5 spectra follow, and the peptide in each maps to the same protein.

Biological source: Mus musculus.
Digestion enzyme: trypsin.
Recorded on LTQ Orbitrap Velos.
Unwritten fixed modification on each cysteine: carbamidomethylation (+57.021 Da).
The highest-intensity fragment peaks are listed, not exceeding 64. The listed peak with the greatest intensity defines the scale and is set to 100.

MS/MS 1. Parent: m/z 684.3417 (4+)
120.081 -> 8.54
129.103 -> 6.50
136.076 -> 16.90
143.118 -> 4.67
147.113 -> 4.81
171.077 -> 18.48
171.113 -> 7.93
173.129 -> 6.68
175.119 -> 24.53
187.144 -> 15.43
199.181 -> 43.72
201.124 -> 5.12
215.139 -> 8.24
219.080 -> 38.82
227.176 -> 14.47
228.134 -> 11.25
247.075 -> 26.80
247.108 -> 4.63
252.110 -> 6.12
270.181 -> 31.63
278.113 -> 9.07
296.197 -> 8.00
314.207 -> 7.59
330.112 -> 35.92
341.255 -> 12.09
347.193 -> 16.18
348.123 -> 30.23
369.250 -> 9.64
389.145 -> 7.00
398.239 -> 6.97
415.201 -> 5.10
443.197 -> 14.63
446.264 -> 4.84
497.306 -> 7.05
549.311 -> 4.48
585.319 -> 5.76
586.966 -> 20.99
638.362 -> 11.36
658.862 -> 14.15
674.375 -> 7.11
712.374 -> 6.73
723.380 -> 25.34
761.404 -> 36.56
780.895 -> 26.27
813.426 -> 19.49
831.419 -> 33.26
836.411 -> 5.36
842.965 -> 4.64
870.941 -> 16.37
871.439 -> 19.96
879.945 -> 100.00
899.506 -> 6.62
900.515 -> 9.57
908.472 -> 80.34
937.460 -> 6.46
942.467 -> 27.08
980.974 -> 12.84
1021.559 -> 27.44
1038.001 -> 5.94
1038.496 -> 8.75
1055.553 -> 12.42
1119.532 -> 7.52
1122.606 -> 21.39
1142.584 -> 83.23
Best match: VGLVQYNSDPTDEFFLRDFSTKR, almost certain, 99%
Peak assignments:
120.081 -> 8.54 (imm F)
129.103 -> 6.50 (a2+)
136.076 -> 16.90 (imm Y)
143.118 -> 4.67 (n/a)
147.113 -> 4.81 (n/a)
171.077 -> 18.48 (n/a)
171.113 -> 7.93 (n/a)
173.129 -> 6.68 (n/a)
175.119 -> 24.53 (y1+)
187.144 -> 15.43 (n/a)
199.181 -> 43.72 (n/a)
201.124 -> 5.12 (n/a)
215.139 -> 8.24 (n/a)
219.080 -> 38.82 (n/a)
227.176 -> 14.47 (n/a)
228.134 -> 11.25 (n/a)
247.075 -> 26.80 (n/a)
247.108 -> 4.63 (n/a)
252.110 -> 6.12 (n/a)
270.181 -> 31.63 (b3+)
278.113 -> 9.07 (n/a)
296.197 -> 8.00 (n/a)
314.207 -> 7.59 (n/a)
330.112 -> 35.92 (n/a)
341.255 -> 12.09 (a4+)
347.193 -> 16.18 (n/a)
348.123 -> 30.23 (n/a)
369.250 -> 9.64 (b4+)
389.145 -> 7.00 (n/a)
398.239 -> 6.97 (internal-GLVQ)
415.201 -> 5.10 (n/a)
443.197 -> 14.63 (n/a)
446.264 -> 4.84 (n/a)
497.306 -> 7.05 (b5+)
549.311 -> 4.48 (n/a)
585.319 -> 5.76 (n/a)
586.966 -> 20.99 (y14+++)
638.362 -> 11.36 (y5+)
658.862 -> 14.15 (y10++)
674.375 -> 7.11 (n/a)
712.374 -> 6.73 (n/a)
723.380 -> 25.34 (y11++)
761.404 -> 36.56 (n/a)
780.895 -> 26.27 (y12++)
813.426 -> 19.49 (n/a)
831.419 -> 33.26 (y13++)
836.411 -> 5.36 (n/a)
842.965 -> 4.64 (n/a)
870.941 -> 16.37 (y14-H2O++)
871.439 -> 19.96 (y14-NH3++)
879.945 -> 100.00 (y14++)
899.506 -> 6.62 (n/a)
900.515 -> 9.57 (n/a)
908.472 -> 80.34 (n/a)
937.460 -> 6.46 (y15++)
942.467 -> 27.08 (n/a)
980.974 -> 12.84 (y16++)
1021.559 -> 27.44 (n/a)
1038.001 -> 5.94 (y17++)
1038.496 -> 8.75 (y17++ iso1)
1055.553 -> 12.42 (n/a)
1119.532 -> 7.52 (y18++)
1122.606 -> 21.39 (n/a)
1142.584 -> 83.23 (n/a)

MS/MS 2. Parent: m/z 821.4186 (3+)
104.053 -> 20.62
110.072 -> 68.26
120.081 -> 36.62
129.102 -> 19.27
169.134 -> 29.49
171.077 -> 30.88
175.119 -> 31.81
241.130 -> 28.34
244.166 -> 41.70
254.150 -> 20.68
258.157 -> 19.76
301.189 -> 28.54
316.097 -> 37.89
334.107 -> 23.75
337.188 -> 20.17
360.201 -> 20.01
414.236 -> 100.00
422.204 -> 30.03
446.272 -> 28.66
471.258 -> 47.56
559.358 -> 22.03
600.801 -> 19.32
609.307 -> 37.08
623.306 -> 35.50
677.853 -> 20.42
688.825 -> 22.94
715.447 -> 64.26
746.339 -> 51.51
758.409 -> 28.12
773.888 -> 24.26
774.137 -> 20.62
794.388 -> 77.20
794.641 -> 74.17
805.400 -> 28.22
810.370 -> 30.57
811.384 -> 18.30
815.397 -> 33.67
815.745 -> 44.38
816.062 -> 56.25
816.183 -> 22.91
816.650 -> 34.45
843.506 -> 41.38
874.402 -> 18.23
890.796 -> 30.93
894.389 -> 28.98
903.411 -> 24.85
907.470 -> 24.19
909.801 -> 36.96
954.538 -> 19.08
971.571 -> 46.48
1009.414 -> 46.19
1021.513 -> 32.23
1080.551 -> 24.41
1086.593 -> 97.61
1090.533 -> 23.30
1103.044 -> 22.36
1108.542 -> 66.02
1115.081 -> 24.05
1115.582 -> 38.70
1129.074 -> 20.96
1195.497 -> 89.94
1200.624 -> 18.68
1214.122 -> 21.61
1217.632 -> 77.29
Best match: TRPEFYLNSHMDQQGVISAIR, almost certain, 99%
Peak assignments:
104.053 -> 20.62 (imm M)
110.072 -> 68.26 (imm H)
120.081 -> 36.62 (imm F)
129.102 -> 19.27 (n/a)
169.134 -> 29.49 (n/a)
171.077 -> 30.88 (n/a)
175.119 -> 31.81 (y1+)
241.130 -> 28.34 (b2-NH3+)
244.166 -> 41.70 (n/a)
254.150 -> 20.68 (n/a)
258.157 -> 19.76 (b2+)
301.189 -> 28.54 (n/a)
316.097 -> 37.89 (n/a)
334.107 -> 23.75 (n/a)
337.188 -> 20.17 (n/a)
360.201 -> 20.01 (n/a)
414.236 -> 100.00 (n/a)
422.204 -> 30.03 (n/a)
446.272 -> 28.66 (y4+)
471.258 -> 47.56 (n/a)
559.358 -> 22.03 (y5+)
600.801 -> 19.32 (n/a)
609.307 -> 37.08 (n/a)
623.306 -> 35.50 (b10++)
677.853 -> 20.42 (y12++)
688.825 -> 22.94 (b11++)
715.447 -> 64.26 (y7+)
746.339 -> 51.51 (b12++)
758.409 -> 28.12 (n/a)
773.888 -> 24.26 (n/a)
774.137 -> 20.62 (n/a)
794.388 -> 77.20 (b6+)
794.641 -> 74.17 (n/a)
805.400 -> 28.22 (n/a)
810.370 -> 30.57 (b13++)
811.384 -> 18.30 (n/a)
815.397 -> 33.67 (n/a)
815.745 -> 44.38 (prec-NH3+++)
816.062 -> 56.25 (n/a)
816.183 -> 22.91 (n/a)
816.650 -> 34.45 (n/a)
843.506 -> 41.38 (y8+)
874.402 -> 18.23 (b14++)
890.796 -> 30.93 (n/a)
894.389 -> 28.98 (b15-NH3++)
903.411 -> 24.85 (n/a)
907.470 -> 24.19 (b7+)
909.801 -> 36.96 (n/a)
954.538 -> 19.08 (y9-NH3+)
971.571 -> 46.48 (y9+)
1009.414 -> 46.19 (n/a)
1021.513 -> 32.23 (b8+)
1080.551 -> 24.41 (a9+)
1086.593 -> 97.61 (y10+)
1090.533 -> 23.30 (b9-H2O+)
1103.044 -> 22.36 (y19++)
1108.542 -> 66.02 (b9+)
1115.081 -> 24.05 (n/a)
1115.582 -> 38.70 (n/a)
1129.074 -> 20.96 (n/a)
1195.497 -> 89.94 (n/a)
1200.624 -> 18.68 (n/a)
1214.122 -> 21.61 (n/a)
1217.632 -> 77.29 (y11+)

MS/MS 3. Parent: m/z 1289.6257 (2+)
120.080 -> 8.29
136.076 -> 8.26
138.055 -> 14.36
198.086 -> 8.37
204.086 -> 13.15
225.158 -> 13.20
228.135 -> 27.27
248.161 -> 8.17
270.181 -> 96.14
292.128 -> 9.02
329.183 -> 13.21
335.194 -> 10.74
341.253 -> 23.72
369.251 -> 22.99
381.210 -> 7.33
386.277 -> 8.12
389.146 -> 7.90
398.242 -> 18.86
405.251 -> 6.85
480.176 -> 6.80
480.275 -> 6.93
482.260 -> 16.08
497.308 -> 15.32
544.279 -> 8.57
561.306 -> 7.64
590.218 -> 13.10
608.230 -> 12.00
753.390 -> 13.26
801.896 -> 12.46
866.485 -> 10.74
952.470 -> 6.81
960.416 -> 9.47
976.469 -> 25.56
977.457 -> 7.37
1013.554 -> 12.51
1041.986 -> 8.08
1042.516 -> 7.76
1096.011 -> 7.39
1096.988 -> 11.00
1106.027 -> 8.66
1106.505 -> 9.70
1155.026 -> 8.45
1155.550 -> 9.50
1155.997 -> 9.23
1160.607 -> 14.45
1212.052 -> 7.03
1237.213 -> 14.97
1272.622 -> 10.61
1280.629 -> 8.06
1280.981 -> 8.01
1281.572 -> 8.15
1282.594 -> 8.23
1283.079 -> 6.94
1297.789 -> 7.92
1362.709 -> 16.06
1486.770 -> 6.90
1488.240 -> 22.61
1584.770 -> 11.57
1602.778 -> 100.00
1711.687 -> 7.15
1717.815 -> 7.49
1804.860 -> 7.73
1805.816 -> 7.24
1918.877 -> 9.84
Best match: VGLVQYNSDPTDEFFLRDFSTK, almost certain, 99%
Peak assignments:
120.080 -> 8.29 (imm F)
136.076 -> 8.26 (imm Y)
138.055 -> 14.36 (n/a)
198.086 -> 8.37 (n/a)
204.086 -> 13.15 (n/a)
225.158 -> 13.20 (n/a)
228.135 -> 27.27 (internal-VQ)
248.161 -> 8.17 (y2+)
270.181 -> 96.14 (b3+)
292.128 -> 9.02 (internal-QY)
329.183 -> 13.21 (n/a)
335.194 -> 10.74 (y3+)
341.253 -> 23.72 (a4+)
369.251 -> 22.99 (b4+)
381.210 -> 7.33 (n/a)
386.277 -> 8.12 (n/a)
389.146 -> 7.90 (n/a)
398.242 -> 18.86 (internal-GLVQ)
405.251 -> 6.85 (n/a)
480.176 -> 6.80 (internal-YNSD)
480.275 -> 6.93 (b5-NH3+)
482.260 -> 16.08 (y4+)
497.308 -> 15.32 (b5+)
544.279 -> 8.57 (n/a)
561.306 -> 7.64 (n/a)
590.218 -> 13.10 (n/a)
608.230 -> 12.00 (n/a)
753.390 -> 13.26 (y6+)
801.896 -> 12.46 (y13++)
866.485 -> 10.74 (y7+)
952.470 -> 6.81 (n/a)
960.416 -> 9.47 (n/a)
976.469 -> 25.56 (b9+)
977.457 -> 7.37 (n/a)
1013.554 -> 12.51 (y8+)
1041.986 -> 8.08 (n/a)
1042.516 -> 7.76 (n/a)
1096.011 -> 7.39 (n/a)
1096.988 -> 11.00 (y18-NH3++)
1106.027 -> 8.66 (n/a)
1106.505 -> 9.70 (n/a)
1155.026 -> 8.45 (y19++)
1155.550 -> 9.50 (n/a)
1155.997 -> 9.23 (n/a)
1160.607 -> 14.45 (y9+)
1212.052 -> 7.03 (n/a)
1237.213 -> 14.97 (n/a)
1272.622 -> 10.61 (y10-NH3+)
1280.629 -> 8.06 (prec-H2O++)
1280.981 -> 8.01 (n/a)
1281.572 -> 8.15 (n/a)
1282.594 -> 8.23 (n/a)
1283.079 -> 6.94 (n/a)
1297.789 -> 7.92 (n/a)
1362.709 -> 16.06 (n/a)
1486.770 -> 6.90 (n/a)
1488.240 -> 22.61 (n/a)
1584.770 -> 11.57 (y13-H2O+)
1602.778 -> 100.00 (y13+)
1711.687 -> 7.15 (n/a)
1717.815 -> 7.49 (y14+)
1804.860 -> 7.73 (y15+)
1805.816 -> 7.24 (n/a)
1918.877 -> 9.84 (y16+)

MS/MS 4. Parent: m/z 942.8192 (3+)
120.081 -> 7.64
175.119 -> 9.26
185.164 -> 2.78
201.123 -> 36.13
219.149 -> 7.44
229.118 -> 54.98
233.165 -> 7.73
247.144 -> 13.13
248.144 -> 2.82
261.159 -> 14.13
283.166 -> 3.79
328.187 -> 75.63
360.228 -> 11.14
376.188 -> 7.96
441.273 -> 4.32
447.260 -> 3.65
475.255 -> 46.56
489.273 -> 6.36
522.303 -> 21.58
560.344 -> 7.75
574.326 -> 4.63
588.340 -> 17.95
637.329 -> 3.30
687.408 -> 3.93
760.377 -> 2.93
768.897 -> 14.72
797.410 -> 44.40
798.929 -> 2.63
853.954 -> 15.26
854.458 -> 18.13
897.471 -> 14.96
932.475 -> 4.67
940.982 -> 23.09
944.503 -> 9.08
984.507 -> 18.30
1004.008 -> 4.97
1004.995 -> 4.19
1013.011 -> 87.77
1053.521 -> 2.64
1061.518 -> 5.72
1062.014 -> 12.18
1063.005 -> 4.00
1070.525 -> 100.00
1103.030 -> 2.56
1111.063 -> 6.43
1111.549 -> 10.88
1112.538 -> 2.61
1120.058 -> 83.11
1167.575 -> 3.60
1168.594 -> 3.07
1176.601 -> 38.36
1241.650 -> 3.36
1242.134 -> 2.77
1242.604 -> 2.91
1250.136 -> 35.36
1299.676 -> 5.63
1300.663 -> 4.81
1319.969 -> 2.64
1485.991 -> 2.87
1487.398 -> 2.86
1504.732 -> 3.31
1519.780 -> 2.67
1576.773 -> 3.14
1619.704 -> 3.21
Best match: DIVFLVDGSSSLGPSNFNAIRDFVTR, almost certain, 99%
Peak assignments:
120.081 -> 7.64 (imm F)
175.119 -> 9.26 (y1+)
185.164 -> 2.78 (n/a)
201.123 -> 36.13 (a2+)
219.149 -> 7.44 (internal-VF-CO)
229.118 -> 54.98 (b2+)
233.165 -> 7.73 (internal-FL-CO)
247.144 -> 13.13 (internal-VF)
248.144 -> 2.82 (n/a)
261.159 -> 14.13 (internal-FL)
283.166 -> 3.79 (n/a)
328.187 -> 75.63 (b3+)
360.228 -> 11.14 (internal-IVF)
376.188 -> 7.96 (n/a)
441.273 -> 4.32 (n/a)
447.260 -> 3.65 (a4+)
475.255 -> 46.56 (b4+)
489.273 -> 6.36 (n/a)
522.303 -> 21.58 (y4+)
560.344 -> 7.75 (a5+)
574.326 -> 4.63 (n/a)
588.340 -> 17.95 (b5+)
637.329 -> 3.30 (y5+)
687.408 -> 3.93 (b6+)
760.377 -> 2.93 (n/a)
768.897 -> 14.72 (y13++)
797.410 -> 44.40 (y14++)
798.929 -> 2.63 (n/a)
853.954 -> 15.26 (y15++)
854.458 -> 18.13 (y15++ iso1)
897.471 -> 14.96 (y16++)
932.475 -> 4.67 (y17-NH3++)
940.982 -> 23.09 (y17++)
944.503 -> 9.08 (n/a)
984.507 -> 18.30 (y18++)
1004.008 -> 4.97 (y19-H2O++)
1004.995 -> 4.19 (n/a)
1013.011 -> 87.77 (y19++)
1053.521 -> 2.64 (n/a)
1061.518 -> 5.72 (y20-H2O++)
1062.014 -> 12.18 (y20-NH3++)
1063.005 -> 4.00 (n/a)
1070.525 -> 100.00 (y20++)
1103.030 -> 2.56 (n/a)
1111.063 -> 6.43 (y21-H2O++)
1111.549 -> 10.88 (y21-NH3++)
1112.538 -> 2.61 (n/a)
1120.058 -> 83.11 (y21++)
1167.575 -> 3.60 (n/a)
1168.594 -> 3.07 (n/a)
1176.601 -> 38.36 (y22++)
1241.650 -> 3.36 (n/a)
1242.134 -> 2.77 (n/a)
1242.604 -> 2.91 (n/a)
1250.136 -> 35.36 (y23++)
1299.676 -> 5.63 (y24++)
1300.663 -> 4.81 (n/a)
1319.969 -> 2.64 (n/a)
1485.991 -> 2.87 (n/a)
1487.398 -> 2.86 (n/a)
1504.732 -> 3.31 (n/a)
1519.780 -> 2.67 (n/a)
1576.773 -> 3.14 (y14-NH3+)
1619.704 -> 3.21 (n/a)

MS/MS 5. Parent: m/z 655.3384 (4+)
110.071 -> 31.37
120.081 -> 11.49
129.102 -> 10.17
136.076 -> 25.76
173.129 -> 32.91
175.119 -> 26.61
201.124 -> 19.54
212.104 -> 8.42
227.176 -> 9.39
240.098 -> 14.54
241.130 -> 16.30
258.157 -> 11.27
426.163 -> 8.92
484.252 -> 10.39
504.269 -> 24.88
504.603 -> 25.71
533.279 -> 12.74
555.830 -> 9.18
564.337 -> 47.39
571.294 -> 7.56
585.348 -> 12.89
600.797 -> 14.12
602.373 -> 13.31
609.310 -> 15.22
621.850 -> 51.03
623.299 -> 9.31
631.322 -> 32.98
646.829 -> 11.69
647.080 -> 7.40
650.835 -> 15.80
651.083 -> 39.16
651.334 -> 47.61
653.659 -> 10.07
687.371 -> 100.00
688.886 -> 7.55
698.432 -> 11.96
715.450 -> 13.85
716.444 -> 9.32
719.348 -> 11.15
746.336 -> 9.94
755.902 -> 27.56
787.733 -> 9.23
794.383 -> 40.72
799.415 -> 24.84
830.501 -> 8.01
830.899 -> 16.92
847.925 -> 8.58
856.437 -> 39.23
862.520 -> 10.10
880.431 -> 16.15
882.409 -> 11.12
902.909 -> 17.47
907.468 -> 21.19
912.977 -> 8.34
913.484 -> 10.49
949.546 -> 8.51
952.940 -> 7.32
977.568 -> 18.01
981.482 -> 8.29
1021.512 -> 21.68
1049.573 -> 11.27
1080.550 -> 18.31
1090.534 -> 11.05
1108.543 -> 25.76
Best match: TRPEFYLNSHMDQQGVISAIRR, almost certain, 99%
Peak assignments:
110.071 -> 31.37 (imm H)
120.081 -> 11.49 (imm F)
129.102 -> 10.17 (n/a)
136.076 -> 25.76 (imm Y)
173.129 -> 32.91 (internal-IS-CO)
175.119 -> 26.61 (y1+)
201.124 -> 19.54 (internal-IS)
212.104 -> 8.42 (n/a)
227.176 -> 9.39 (n/a)
240.098 -> 14.54 (n/a)
241.130 -> 16.30 (b2-NH3+)
258.157 -> 11.27 (b2+)
426.163 -> 8.92 (n/a)
484.252 -> 10.39 (b4+)
504.269 -> 24.88 (y13+++)
504.603 -> 25.71 (y13+++ iso1)
533.279 -> 12.74 (y14+++)
555.830 -> 9.18 (n/a)
564.337 -> 47.39 (y10++)
571.294 -> 7.56 (y15+++)
585.348 -> 12.89 (y5-NH3+)
600.797 -> 14.12 (n/a)
602.373 -> 13.31 (y5+)
609.310 -> 15.22 (n/a)
621.850 -> 51.03 (y11++)
623.299 -> 9.31 (b10++)
631.322 -> 32.98 (b5+)
646.829 -> 11.69 (n/a)
647.080 -> 7.40 (n/a)
650.835 -> 15.80 (prec-H2O++++)
651.083 -> 39.16 (prec-NH3++++)
651.334 -> 47.61 (prec-NH3++++ iso1)
653.659 -> 10.07 (n/a)
687.371 -> 100.00 (y12++)
688.886 -> 7.55 (n/a)
698.432 -> 11.96 (y6-NH3+)
715.450 -> 13.85 (n/a)
716.444 -> 9.32 (n/a)
719.348 -> 11.15 (n/a)
746.336 -> 9.94 (b12++)
755.902 -> 27.56 (y13++)
787.733 -> 9.23 (y20+++)
794.383 -> 40.72 (b6+)
799.415 -> 24.84 (y14++)
830.501 -> 8.01 (n/a)
830.899 -> 16.92 (n/a)
847.925 -> 8.58 (y15-NH3++)
856.437 -> 39.23 (y15++)
862.520 -> 10.10 (n/a)
880.431 -> 16.15 (n/a)
882.409 -> 11.12 (n/a)
902.909 -> 17.47 (b15++)
907.468 -> 21.19 (b7+)
912.977 -> 8.34 (y16++)
913.484 -> 10.49 (y16++ iso1)
949.546 -> 8.51 (n/a)
952.940 -> 7.32 (n/a)
977.568 -> 18.01 (n/a)
981.482 -> 8.29 (n/a)
1021.512 -> 21.68 (b8+)
1049.573 -> 11.27 (n/a)
1080.550 -> 18.31 (a9+)
1090.534 -> 11.05 (b9-H2O+)
1108.543 -> 25.76 (b9+)

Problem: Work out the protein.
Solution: Collagen alpha-3(VI) chain (Col6a3, E9PWQ3).